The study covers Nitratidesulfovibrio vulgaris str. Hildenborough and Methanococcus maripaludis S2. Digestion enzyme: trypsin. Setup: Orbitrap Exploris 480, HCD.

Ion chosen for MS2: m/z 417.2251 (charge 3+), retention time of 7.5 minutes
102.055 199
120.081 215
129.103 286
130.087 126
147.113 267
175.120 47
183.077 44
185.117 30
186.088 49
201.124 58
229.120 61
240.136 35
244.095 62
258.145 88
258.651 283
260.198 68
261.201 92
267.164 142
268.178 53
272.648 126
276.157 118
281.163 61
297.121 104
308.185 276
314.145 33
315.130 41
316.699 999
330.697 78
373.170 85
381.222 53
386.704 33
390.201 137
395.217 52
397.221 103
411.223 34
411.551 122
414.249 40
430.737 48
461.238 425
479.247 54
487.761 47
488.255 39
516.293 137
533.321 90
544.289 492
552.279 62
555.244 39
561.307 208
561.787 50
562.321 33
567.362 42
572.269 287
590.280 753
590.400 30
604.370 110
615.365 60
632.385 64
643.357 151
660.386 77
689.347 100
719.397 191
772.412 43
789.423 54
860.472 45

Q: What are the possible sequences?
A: KREFVEANEK (secure)

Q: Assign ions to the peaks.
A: y1 at 147.11, y2 at 276.16, y3 at 390.20, y4 at 461.24, y5 at 590.28, y6 at 689.35, b3 at 414.25, b4(2+) at 281.16, b5 at 660.39, b5(2+) at 330.70, b6 at 789.42, b6(2+) at 395.22, b7 at 860.47, b7(2+) at 430.74, b8(2+) at 487.76, b9(2+) at 552.28, y1-H2O at 129.10, y1-NH3 at 130.09, y2-H2O at 258.15, y3-NH3 at 373.17, y5-H2O at 572.27, b2-NH3 at 268.18, b3-NH3 at 397.22, b4-NH3 at 544.29, b4-NH3(2+) at 272.65, b5-NH3 at 643.36, b6-NH3 at 772.41, b6-NH3(2+) at 386.70, b8-NH3(2+) at 479.25, prec-H2O(3+) at 411.22, prec-NH3(3+) at 411.55, internal-AN at 186.09, internal-VE-CO at 201.12, internal-VE at 229.12, internal-NE at 244.10, internal-EAN-H2O at 297.12, internal-EAN at 315.13, imm. E at 102.06, imm. F at 120.08

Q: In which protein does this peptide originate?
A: Methyl-coenzyme M reductase subunit alpha (mcrA, Q6LWZ5, Methanococcus maripaludis), residues 39 to 48.

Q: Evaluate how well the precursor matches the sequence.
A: m/z calculated: 417.2227. Resulting error: +5.8 ppm.